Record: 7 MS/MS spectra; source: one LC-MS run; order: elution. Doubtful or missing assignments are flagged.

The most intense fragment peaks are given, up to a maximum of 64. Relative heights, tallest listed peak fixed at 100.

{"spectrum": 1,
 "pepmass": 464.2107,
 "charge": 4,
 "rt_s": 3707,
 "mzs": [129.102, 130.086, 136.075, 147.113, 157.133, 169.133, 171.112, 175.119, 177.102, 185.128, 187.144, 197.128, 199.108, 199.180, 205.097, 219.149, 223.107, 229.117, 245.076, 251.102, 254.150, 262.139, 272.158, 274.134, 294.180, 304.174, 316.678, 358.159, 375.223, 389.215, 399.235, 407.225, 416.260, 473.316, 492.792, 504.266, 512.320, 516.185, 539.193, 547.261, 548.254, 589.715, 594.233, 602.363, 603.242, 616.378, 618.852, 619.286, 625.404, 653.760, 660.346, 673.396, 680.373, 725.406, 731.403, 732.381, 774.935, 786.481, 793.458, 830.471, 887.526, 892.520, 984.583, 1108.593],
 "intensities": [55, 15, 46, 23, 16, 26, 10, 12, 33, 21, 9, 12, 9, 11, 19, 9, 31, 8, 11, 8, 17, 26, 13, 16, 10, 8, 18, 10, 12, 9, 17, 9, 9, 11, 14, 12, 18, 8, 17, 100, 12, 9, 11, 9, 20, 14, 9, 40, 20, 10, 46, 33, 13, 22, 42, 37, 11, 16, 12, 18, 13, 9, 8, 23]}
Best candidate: LASYLTSAESQENQFK with a calcium ion in place of two protons (+37.947 Da) (unlocalised)
Certainty: toss-up
Annotated peaks: y1 147.113; y2 294.180; y10 2+ 603.242; y11 2+ 653.760; b2 185.128; b3 272.158; y1-H2O 129.102; y1-NH3 130.086; y10-H2O 2+ 594.233; b3-H2O 254.150; a2 157.133; imm Y 136.075

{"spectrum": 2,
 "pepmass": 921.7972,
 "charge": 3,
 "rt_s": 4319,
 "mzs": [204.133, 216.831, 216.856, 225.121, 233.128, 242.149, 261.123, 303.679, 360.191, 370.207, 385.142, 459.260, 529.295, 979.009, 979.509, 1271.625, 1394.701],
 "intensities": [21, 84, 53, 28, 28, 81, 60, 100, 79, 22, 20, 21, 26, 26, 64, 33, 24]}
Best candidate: LQQESGYPYVVNIDTANRANPIDGK with an M+1 precursor
Certainty: very likely
Annotated peaks: y2 204.133; y5 529.295; y12 1271.625; y18 2+ 979.009; b2 242.149; b3 370.207; b2-NH3 225.121; PYV internal 360.191; PYVV internal 459.260; y18 2+ isotope 979.509

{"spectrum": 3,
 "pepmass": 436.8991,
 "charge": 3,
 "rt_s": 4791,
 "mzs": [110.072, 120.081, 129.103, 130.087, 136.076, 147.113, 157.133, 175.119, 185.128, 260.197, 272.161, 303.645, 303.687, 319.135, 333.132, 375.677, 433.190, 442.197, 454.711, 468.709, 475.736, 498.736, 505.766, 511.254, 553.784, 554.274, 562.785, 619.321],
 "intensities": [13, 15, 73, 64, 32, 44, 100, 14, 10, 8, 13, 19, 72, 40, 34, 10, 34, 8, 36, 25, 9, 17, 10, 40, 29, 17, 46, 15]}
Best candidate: AINAQEISALIK, carrying a calcium ion in place of two protons (+37.947 Da) at an undetermined site
Certainty: toss-up
Annotated peaks: y1 147.113; y2 260.197; y9 2+ 505.766; y10 2+ 562.785; y11 2+ 619.321; b2 185.128; y1-H2O 129.103; y1-NH3 130.087; y10-H2O 2+ 553.784; y10-NH3 2+ 554.274; a2 157.133; ISA internal 272.161

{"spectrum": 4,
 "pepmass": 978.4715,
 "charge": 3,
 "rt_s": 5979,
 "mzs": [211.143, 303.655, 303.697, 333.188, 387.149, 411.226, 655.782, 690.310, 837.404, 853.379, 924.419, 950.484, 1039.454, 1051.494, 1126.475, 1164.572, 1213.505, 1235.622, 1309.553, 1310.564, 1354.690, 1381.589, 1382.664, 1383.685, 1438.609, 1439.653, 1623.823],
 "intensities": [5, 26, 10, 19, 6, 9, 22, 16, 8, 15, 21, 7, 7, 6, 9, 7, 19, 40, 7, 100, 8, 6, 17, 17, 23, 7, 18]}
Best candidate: AIATDDIHIDVAFLGAPSSDAYGNAN[Deamidated]GTR
Certainty: very likely
Alternative assignments: AIATDDIHIDVAFLGAPSSDAYGN[Deamidated]ANGTR, long shot
The doubt is over which residue is modified.
Annotated peaks for the leading candidate: y3 333.188; y7 690.310; y8 853.379; y9 924.419; y10 1039.454; y11 1126.475; y12 1213.505; y13 1310.564; y13 2+ 655.782; y14 1381.589; y15 1438.609; b8 837.404; b9 950.484; b11 1164.572; b12 1235.622; b16 1623.823; PSSD internal 387.149

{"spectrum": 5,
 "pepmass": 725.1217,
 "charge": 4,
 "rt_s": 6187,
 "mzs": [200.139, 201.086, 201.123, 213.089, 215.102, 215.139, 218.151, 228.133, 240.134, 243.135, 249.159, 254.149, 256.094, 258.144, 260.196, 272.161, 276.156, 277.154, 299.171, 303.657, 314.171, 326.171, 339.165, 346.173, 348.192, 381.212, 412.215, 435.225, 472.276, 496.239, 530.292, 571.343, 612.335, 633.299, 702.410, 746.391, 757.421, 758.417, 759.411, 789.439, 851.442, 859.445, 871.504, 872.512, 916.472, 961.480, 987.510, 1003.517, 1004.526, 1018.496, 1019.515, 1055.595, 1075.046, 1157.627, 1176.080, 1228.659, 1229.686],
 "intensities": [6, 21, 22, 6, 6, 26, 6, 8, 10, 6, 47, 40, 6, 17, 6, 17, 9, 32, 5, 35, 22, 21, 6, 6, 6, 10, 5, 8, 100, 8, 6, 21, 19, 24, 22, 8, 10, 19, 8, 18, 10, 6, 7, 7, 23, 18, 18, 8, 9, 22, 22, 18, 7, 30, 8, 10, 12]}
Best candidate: ASIYLAEINGYDTEKAGLAGLLHDYAK with an M+1 precursor
Certainty: very likely
Alternative assignments: ASIYLAEIN[Deamidated]GYDTEKAGLAGLLHDYAK, long shot
Either deamidation, or the instrument picked a heavier isotope.
Annotated peaks for the leading candidate: y2 218.151; y3 381.212; y4 496.239; y5 633.299; y6 746.391; y8 916.472; y9 987.510; y11 1157.627; y12 1228.659; y16 2+ 851.442; y18 2+ 961.480; y19 2+ 1018.496; y20 2+ 1075.046; b3 272.161; b4 435.225; b20 2+ 1019.515; y2-H2O 200.139; y2-NH3 201.123; b3-H2O 254.149; b5-H2O 530.292; GLAG internal 299.171; LAE internal 314.171; YLA internal 348.192

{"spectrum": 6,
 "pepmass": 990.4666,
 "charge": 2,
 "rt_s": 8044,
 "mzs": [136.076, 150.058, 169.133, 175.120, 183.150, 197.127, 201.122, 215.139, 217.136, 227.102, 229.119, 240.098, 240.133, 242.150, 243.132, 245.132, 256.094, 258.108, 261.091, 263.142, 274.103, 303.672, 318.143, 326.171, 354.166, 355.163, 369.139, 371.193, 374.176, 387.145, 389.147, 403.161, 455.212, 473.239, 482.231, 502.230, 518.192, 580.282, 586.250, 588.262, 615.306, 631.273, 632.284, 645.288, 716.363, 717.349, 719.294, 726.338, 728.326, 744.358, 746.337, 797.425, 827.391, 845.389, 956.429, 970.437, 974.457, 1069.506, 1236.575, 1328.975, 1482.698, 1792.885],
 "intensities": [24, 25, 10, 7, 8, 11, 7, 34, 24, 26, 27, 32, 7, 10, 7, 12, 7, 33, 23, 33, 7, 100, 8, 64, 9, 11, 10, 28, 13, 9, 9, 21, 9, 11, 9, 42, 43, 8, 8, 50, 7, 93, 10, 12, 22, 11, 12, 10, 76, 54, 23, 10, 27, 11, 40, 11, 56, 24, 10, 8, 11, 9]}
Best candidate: IMEQEIPEVFDGTVEIM
Certainty: near certain
Annotated peaks: y1 150.058; y2 263.142; y11 1236.575; b2 245.132; b3 374.176; b4 502.230; b5 631.273; b6 744.358; b8 970.437; b9 1069.506; y4-H2O 473.239; y7-H2O 746.337; b6-H2O 726.338; a2 217.136; a6 716.363; DGT-H2O internal 256.094; DGT internal 274.103; PEV internal 326.171; QEI internal 371.193; MEQ internal 389.147; MEQE internal 518.192; PEVFD internal 588.262; PEVFDG internal 645.288

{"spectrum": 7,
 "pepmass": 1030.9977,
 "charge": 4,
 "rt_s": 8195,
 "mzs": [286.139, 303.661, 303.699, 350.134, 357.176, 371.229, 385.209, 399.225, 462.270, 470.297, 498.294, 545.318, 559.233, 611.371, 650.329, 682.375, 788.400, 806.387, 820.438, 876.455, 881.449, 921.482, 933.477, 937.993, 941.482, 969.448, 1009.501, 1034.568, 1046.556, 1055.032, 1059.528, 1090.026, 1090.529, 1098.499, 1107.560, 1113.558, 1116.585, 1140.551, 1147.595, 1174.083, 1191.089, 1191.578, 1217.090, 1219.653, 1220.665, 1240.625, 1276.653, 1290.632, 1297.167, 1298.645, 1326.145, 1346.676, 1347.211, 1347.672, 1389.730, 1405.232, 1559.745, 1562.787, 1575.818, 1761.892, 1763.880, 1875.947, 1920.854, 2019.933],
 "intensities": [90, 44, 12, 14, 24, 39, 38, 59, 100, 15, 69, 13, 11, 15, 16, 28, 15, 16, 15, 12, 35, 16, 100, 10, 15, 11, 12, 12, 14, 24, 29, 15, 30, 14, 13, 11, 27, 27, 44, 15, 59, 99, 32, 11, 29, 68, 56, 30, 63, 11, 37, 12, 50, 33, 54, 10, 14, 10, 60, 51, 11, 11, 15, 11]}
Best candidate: LLEEYGTYESN[Deamidated]GIAFSDINEIWWLETIGGHHWIAR
Certainty: likely
Alternative assignments: LLEEYGTYESNGIAFSDINEIWWLETIGGHHWIAR with an M+1 precursor, long shot
Either deamidation, or the instrument picked a heavier isotope.
Annotated peaks for the leading candidate: y4 545.318; y5 682.375; y7 876.455; y8 933.477; y9 1046.556; y10 1147.595; y11 1276.653; y12 1389.730; y13 1575.818; y13 2+ 788.400; y14 1761.892; y14 2+ 881.449; y15 2+ 937.993; y17 2+ 1059.528; y20 2+ 1217.090; y21 2+ 1290.632; y22 2+ 1326.145; b7 806.387; b8 969.448; b9 1098.499; y18-NH3 2+ 1107.560; N[Deamidated]GI internal 286.139; EYG internal 350.134; INE internal 357.176

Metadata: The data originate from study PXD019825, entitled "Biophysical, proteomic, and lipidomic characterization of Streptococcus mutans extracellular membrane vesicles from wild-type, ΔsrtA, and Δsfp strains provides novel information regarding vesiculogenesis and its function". Organism: Streptococcus mutans serotype C. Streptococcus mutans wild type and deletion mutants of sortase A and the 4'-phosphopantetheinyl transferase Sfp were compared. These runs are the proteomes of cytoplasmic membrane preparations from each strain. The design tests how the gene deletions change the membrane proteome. Sample conditions: material: cytoplasmic membrane; medium: Terleckyj defined medium; genotype: wild type. The digesting enzyme was trypsin. Data acquired on Q Exactive HF.